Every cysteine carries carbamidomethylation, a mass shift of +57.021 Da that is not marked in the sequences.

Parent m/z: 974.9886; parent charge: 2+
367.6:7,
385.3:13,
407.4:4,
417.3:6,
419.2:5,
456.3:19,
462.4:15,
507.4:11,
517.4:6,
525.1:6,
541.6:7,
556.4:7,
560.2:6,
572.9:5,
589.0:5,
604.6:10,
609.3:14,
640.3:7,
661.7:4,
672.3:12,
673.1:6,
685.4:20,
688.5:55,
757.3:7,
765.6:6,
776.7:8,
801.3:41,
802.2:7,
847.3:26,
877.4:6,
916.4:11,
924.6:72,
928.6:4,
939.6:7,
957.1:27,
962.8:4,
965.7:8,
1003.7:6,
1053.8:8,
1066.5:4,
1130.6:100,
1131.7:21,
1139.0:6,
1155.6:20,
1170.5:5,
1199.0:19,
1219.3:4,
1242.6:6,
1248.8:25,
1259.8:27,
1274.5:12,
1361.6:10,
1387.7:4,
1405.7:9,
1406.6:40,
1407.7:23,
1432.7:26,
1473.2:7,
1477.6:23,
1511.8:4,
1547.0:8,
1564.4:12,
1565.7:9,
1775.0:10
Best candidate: TIGLSAFQ[Deamidated]PADATSANDLR [very strong]
Modifications: deamidation on Q8; Formula: C83H133N23O31; Mass error: +4.5 ppm; Backbone bonds with an ion: 12 of 18; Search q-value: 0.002; From protein: Uncharacterized protein (M408DRAFT_308414, A0A0C2WQJ8); Residues: 449-467; Species: Serendipita vermifera; Precursor neutral mass: 1947.963 Da
Interpreted peaks: y11 (1130.6) | y18++ (924.6) | b8-H2O (801.3) | y13 (1406.6) | y12 (1259.8) | b15 (1432.7) | y8 (847.3) | y14 (1477.6) | y13 isotope (1407.7) | y11 isotope (1131.7) | b12-H2O (1155.6) | b4 (385.3) | y15 (1564.4) | b13 (1274.5) | b7-H2O (672.3) | b9 (916.4) | b18 (1775.0) | b14 (1361.6) | p-H2O++ (965.7) | y12-NH3 (1242.6) | b7-H2O isotope (673.1) | b6-H2O (525.1)

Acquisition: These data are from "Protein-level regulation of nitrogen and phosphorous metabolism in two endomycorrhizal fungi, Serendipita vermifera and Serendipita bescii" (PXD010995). The sample was sourced from Serendipita vermifera MAFF 305830. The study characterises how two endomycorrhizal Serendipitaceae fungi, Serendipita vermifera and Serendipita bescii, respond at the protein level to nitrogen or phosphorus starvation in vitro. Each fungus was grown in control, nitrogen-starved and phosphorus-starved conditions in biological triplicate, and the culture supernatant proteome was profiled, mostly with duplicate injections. Proteolysis: trypsin. Fragment tolerance: 0.5 m/z.